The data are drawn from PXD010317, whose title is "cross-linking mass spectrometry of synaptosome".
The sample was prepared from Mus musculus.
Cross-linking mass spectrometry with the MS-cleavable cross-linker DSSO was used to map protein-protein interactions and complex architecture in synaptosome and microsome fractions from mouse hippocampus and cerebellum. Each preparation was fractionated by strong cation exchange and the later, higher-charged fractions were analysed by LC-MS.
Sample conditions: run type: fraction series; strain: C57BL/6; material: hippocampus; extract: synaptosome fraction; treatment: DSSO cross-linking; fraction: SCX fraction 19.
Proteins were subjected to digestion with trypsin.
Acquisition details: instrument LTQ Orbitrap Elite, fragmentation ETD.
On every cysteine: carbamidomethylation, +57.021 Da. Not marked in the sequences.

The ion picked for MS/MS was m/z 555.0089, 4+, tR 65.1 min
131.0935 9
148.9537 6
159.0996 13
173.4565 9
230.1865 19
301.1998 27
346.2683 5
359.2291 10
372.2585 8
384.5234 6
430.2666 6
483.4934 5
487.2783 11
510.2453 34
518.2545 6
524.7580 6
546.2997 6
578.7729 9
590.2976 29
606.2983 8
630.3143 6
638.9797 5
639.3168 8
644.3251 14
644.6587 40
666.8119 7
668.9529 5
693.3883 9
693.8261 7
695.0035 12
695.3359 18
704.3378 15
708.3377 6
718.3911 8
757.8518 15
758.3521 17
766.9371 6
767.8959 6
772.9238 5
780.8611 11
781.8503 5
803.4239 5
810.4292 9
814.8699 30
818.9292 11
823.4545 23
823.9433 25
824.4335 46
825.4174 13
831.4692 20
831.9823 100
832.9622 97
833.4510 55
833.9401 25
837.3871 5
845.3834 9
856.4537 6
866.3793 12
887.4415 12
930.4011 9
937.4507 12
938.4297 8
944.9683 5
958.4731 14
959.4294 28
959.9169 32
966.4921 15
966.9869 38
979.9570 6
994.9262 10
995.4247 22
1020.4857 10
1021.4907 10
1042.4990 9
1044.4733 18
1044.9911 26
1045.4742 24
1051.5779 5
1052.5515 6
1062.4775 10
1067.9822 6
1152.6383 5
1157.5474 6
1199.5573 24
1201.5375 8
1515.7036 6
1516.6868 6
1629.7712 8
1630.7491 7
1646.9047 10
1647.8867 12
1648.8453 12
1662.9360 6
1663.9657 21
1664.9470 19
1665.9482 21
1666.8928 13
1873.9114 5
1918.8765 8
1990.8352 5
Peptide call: LVEACNEQTHNM(+15.99)DRWLGK
Confidence: 99%
Modifications: oxidation on M12 | Formula: C92H145N29O31S2 | Theoretical neutral mass: 2216.0103 Da | Error: -1.7 ppm | Explained intensity: 27% | Cleavages seen: 10 of 17 | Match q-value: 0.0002 | Organism: Mus musculus | Precursor neutral mass: 2216.006 Da | Order taken from the database: L1-V2, E7-T9, N11-R14, L16-G17
Explained peaks:
- 131.0935: z1
- 230.1865: c2
- 301.1998: z3
- 359.2291: c3
- 430.2666: c4
- 487.2783: z4
- 510.2453: z8^2
- 578.7729: z9^2
- 590.2976: c5
- 704.3378: c6
- 757.8518: z12^2
- 758.3521: z12^2+i
- 814.8699: z13^2
- 866.3793: c14^2
- 930.4011: z15^2
- 959.4294: c15^2
- 994.9262: z16^2
- 995.4247: z16^2+i
- 1020.4857: z8+1
- 1021.4907: z8+1+i
- 1044.4733: c17^2
- 1062.4775: c9
- 1157.5474: z9+1
- 1199.5573: c10
- 1515.7036: z12+1